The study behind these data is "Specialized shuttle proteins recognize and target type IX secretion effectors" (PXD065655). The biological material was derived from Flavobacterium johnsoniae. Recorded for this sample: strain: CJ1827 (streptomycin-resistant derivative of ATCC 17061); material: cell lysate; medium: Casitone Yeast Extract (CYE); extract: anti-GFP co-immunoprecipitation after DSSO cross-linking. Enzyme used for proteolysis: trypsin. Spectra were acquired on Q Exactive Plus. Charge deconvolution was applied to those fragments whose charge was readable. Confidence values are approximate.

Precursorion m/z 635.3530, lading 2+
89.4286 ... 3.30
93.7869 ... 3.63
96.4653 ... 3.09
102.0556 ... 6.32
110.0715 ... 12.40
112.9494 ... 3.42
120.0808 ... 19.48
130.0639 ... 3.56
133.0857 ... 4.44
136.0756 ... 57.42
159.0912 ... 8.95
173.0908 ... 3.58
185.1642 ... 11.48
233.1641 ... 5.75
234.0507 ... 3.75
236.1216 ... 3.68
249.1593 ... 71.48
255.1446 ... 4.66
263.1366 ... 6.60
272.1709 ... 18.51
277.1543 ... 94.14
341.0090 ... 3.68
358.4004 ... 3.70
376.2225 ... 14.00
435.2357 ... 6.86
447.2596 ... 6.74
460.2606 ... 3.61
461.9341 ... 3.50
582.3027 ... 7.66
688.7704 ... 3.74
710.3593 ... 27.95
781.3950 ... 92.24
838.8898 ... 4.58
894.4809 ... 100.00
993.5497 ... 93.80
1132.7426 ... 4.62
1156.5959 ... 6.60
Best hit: LYVIAQFYPR
Est. probability: 99%
Chemical formula: C63H92N14O14; Share of listed intensity explained: 85%; Cleavages seen: 7 of 9; Order not shown by the fragments: L1-Y2, P9-R10
What each peak is: {"Imm-F": 120.0808, "Imm-Y": 136.0756, "a2": 249.1593, "y2-NH3": 255.1446, "int(YV)": 263.1366, "y2": 272.1709, "b2": 277.1543, "b3": 376.2225, "y3": 435.2357, "int(YVIA)": 447.2596, "y4": 582.3027, "y5": 710.3593, "y6": 781.3950, "y7": 894.4809, "y8": 993.5497}